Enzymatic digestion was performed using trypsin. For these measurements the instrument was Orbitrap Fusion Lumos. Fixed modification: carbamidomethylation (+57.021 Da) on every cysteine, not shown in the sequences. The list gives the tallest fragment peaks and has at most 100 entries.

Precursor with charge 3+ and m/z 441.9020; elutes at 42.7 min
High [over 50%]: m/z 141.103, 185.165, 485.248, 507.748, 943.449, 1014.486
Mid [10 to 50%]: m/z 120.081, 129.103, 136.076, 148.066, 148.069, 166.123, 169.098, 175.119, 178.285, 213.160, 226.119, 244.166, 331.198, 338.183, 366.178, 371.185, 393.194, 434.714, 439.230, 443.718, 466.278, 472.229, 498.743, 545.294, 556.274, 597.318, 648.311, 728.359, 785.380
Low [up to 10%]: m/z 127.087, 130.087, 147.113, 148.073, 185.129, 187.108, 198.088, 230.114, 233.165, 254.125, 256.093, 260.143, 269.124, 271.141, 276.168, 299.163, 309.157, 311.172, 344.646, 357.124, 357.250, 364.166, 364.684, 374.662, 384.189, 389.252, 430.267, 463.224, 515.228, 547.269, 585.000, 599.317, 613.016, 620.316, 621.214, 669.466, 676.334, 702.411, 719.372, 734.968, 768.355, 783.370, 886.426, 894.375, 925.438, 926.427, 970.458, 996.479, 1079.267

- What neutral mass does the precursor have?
  First m/z − 1.00728, then × 3: 1322.684 Da.

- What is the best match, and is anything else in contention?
  LVPAGTGMMKYR, 0.99

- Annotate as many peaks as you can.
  {"175.119": "y1", "338.183": "y2", "466.278": "y3", "597.318": "y4", "299.163": "y4++", "728.359": "y5", "364.684": "y5++", "785.380": "y6", "393.194": "y6++", "886.426": "y7", "443.718": "y7++", "943.449": "y8", "472.229": "y8++", "1014.486": "y9", "507.748": "y9++", "556.274": "y10++", "371.185": "y10+++", "213.160": "b2", "768.355": "y6-NH3", "434.714": "y7-H2O++", "925.438": "y8-H2O", "926.427": "y8-NH3", "463.224": "y8-H2O++", "996.479": "y9-H2O", "498.743": "y9-H2O++", "547.269": "y10-H2O++", "485.248": "b10-NH3++", "185.165": "a2", "141.103": "int. PA-CO", "169.098": "int. PA", "226.119": "int. PAG", "230.114": "int. AGT", "260.143": "int. MK", "384.189": "int. PAGTG", "515.228": "int. PAGTGM", "136.076": "immonium Y"}